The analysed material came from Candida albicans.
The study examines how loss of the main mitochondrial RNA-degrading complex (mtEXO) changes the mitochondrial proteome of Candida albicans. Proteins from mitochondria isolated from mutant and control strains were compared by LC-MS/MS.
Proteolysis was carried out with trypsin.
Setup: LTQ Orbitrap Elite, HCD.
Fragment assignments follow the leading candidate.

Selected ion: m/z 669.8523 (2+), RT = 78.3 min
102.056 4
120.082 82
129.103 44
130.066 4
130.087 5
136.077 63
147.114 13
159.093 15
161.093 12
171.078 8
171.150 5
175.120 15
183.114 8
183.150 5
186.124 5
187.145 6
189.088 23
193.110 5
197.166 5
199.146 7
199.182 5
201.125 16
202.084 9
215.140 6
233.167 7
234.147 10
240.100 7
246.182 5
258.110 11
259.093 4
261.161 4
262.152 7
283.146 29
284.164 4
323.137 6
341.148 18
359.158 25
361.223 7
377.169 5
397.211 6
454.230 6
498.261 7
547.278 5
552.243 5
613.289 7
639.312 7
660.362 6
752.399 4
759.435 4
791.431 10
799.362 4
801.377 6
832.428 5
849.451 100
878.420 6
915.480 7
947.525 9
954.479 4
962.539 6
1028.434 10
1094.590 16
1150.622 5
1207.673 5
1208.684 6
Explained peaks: 175.120 y1, 262.152 y2, 639.312 y5, 752.399 y6, 849.451 y7, 962.539 y8, 1150.622 y10, 189.088 b2, 377.169 b4, 832.428 y7-NH3, 171.078 b2-H2O, 258.110 b3-H2O, 359.158 b4-H2O, 161.093 a2, 187.145 int TI-CO, 215.140 int TI, 102.056 E immonium, 120.082 F immonium
Candidate: TSSTIPLTFESR
Estimated confidence: confident
Other contenders: -
Modifications: none | Calculated mass: 1337.6827 Da | Precursor mass error: +5.5 ppm | Intensity explained: 43% | Bonds covered: 7 of 11